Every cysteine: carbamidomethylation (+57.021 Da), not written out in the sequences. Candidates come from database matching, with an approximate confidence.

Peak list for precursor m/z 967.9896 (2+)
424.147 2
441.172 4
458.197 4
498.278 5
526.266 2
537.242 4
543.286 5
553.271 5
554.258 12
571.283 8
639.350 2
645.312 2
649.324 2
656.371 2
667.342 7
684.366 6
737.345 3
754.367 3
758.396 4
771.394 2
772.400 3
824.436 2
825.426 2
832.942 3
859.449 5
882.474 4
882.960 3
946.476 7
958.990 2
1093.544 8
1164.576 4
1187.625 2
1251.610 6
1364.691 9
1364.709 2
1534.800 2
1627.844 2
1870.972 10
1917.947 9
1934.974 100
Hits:
- GNTQGIISAFSTIM(+15.99)SVHR [0.98]
Modifications: oxidation on M14
Elemental formula: C82H135N25O27S
Source protein: ATP synthase peripheral stalk subunit OSCP, mitochondrial (Atp5po, Q9DB20)
Position in protein: 119-136
Organism: Mus musculus
Precursor neutral mass: 1933.965 Da
Marked peaks: 498.278 y4, 645.312 y5, 758.396 y6, 859.449 y7, 946.476 y8, 1093.544 y9, 1164.576 y10, 1251.610 y11, 1364.691 y12, 1534.800 y14, 458.197 b5, 571.283 b6, 684.366 b7, 771.394 b8, 882.474 y8-64, 441.172 b5-17, 553.271 b6-18, 554.258 b6-17, 667.342 b7-17, 754.367 b8-17, 543.286 a6, 656.371 a7, 958.990 p-18^2, 1934.974 p

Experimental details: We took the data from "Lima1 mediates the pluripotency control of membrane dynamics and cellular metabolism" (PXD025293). The sample is from Mus musculus. The study examines the role of Lima1 in mouse embryos and pluripotent stem cells, including its control by the naive pluripotency circuit and its function in membrane blebbing and mitochondrial energetics. This proteomics dataset identifies potential Lima1 interactors by proximity-dependent biotinylation followed by enrichment of biotinylated peptides. Peptides were generated by digestion with trypsin. The peptides were measured on timsTOF Pro. Where isotope peaks gave a fragment's charge, it was converted to its singly charged m/z.